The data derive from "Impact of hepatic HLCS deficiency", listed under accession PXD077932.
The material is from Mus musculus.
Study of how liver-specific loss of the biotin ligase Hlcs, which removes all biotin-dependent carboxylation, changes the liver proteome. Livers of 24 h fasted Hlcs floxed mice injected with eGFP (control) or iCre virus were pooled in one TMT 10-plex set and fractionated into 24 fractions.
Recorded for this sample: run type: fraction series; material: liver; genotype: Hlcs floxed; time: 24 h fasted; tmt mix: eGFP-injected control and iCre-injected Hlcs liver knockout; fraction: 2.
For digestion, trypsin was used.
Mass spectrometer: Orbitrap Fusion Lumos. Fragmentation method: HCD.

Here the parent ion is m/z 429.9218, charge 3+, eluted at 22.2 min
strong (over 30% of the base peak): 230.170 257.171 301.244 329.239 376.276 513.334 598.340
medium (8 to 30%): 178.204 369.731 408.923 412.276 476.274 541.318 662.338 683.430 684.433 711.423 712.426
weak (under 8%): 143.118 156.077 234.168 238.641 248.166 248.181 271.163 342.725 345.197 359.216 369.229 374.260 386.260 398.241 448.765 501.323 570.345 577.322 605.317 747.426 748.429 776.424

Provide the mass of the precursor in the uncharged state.
The value is 1286.744 Da, the product of (m/z − 1.00728) and 3.

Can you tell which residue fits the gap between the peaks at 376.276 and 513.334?
Gap: 137.058 | Match: histidine (H) | Residue mass: 137.059

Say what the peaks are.
- 230.170: cleaved tag
- 257.171: y2++
- 301.244: a1
- 329.239: b1
- 376.276: y1
- 412.276: b2-CH4SO
- 476.274: b2
- 513.334: y2
- 541.318: b3-CH4SO
- 577.322: a3
- 598.340: b4-CH4SO
- 605.317: b3
- 662.338: b4
- 711.423: b5-CH4SO

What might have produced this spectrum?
{"(tmt)-VM(ox)EGIHK(tmt)": "99%"}